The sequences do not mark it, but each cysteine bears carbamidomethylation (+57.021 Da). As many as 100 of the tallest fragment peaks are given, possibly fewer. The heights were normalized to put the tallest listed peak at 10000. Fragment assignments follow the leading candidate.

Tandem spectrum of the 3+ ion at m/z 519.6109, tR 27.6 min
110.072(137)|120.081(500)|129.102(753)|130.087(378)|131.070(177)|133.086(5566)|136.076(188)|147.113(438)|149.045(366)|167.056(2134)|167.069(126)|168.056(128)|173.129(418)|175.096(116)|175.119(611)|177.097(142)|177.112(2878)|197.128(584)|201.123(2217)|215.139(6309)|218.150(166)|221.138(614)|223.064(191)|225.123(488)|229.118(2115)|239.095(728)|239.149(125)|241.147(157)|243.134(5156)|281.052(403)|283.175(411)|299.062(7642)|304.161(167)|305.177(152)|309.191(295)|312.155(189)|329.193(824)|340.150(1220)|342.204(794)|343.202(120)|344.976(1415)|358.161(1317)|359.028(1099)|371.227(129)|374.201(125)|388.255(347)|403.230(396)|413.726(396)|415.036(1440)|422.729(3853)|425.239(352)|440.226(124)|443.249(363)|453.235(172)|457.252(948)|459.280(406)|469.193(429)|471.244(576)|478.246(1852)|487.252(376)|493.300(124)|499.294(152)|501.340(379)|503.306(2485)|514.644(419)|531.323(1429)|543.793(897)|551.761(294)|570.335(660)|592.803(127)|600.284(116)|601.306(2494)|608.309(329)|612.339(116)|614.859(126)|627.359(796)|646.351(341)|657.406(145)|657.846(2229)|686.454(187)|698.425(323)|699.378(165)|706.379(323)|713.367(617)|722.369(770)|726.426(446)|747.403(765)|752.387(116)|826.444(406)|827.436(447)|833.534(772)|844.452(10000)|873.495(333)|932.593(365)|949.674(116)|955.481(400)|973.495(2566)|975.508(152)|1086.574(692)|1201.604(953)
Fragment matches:
175.119 → y1
201.123 → ID-CO internal
215.139 → a2
225.123 → b2-H2O
229.118 → ID internal
243.134 → b2
304.161 → y2
340.150 → EID-H2O internal
342.204 → IDI internal
358.161 → EID internal
374.201 → y6 2+
403.230 → y3
413.726 → y7-H2O 2+
422.729 → y7 2+
443.249 → a4
453.235 → b4-H2O
471.244 → b4
478.246 → y8-H2O 2+
487.252 → y8 2+
531.323 → y4
543.793 → y9 2+
601.306 → y10 2+
646.351 → y5
657.846 → y11 2+
713.367 → b6
722.369 → y12 2+
747.403 → y6
826.444 → y7-H2O
844.452 → y7
955.481 → y8-H2O
973.495 → y8
1086.574 → y9
1201.604 → y10
Possible sequences:
  IEIDIEPTDKVER | 0.99
Modifications: none
Elemental formula: C67H113N17O25
Precursor error: +1.0 ppm
Explained intensity: 55%
Bonds covered: 12 of 12
Neutral mass: 1555.811 Da
Residues the ladder does not order: none

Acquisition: The sample comes from Homo sapiens. Sample details: run type: fraction series; strain: Hep3B; material: cells; health: hepatocellular carcinoma; method: Q Exactive, data-dependent LC-MS/MS; fraction: fraction 20. Frag. method: HCD.